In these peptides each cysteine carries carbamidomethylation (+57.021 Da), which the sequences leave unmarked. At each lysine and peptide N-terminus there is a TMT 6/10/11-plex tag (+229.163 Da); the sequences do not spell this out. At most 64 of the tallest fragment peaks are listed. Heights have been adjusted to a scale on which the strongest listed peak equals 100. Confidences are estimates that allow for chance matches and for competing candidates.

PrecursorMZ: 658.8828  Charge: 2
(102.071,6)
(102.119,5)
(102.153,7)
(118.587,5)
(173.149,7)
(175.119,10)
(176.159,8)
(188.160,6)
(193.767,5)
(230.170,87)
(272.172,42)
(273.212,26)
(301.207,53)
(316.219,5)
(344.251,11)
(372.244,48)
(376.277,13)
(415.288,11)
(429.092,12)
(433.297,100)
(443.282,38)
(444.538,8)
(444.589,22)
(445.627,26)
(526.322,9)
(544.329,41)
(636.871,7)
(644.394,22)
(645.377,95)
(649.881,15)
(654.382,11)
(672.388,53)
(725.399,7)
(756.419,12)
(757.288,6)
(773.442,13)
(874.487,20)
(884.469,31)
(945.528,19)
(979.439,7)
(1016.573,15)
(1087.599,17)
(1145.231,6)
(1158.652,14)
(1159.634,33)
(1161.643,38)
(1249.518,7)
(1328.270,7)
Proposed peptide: AAATQPDGK (confidence 99%)
Modifications: only the fixed ones
Elemental formula: C51[13C]8H99N13[15N]2O18
Error: +0.7 ppm
Intensity explained: 67%
Bond coverage: 7 of 8
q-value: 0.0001
Source protein: Staphylococcal nuclease domain-containing protein 1 (Snd1, Q66X93)
Taxon: Rattus norvegicus
Observed mass: 1315.751 Da
Residues the ladder does not order: P6-D7
Identified fragments: intact tag (230.170); a1 (273.212); b1 (301.207); a2 (344.251); b2 (372.244); y1 (376.277); a3 (415.288); y2 (433.297); b3 (443.282); b4-H2O (526.322); b4 (544.329); a5 (644.394); y4 (645.377); precursor-H2O^2+ (649.881); b5-H2O (654.382); b5 (672.388); y5 (773.442); y6 (874.487); b7 (884.469); y7 (945.528)

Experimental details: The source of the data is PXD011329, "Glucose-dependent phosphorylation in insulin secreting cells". Sample species: Rattus norvegicus. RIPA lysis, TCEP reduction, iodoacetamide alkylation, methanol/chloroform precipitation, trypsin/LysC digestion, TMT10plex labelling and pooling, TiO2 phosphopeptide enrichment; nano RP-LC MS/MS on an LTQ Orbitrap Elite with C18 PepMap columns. Experimental condition: strain: INS-1E; material: cell lysate; medium: Krebs-Ringer bicarbonate HEPES buffer; multiplexed conditions: high glucose 16.7 mM and low glucose 2.5 mM at 5, 30 and 60 min. Proteins were digested with trypsin. The measurements were made on LTQ Orbitrap Elite.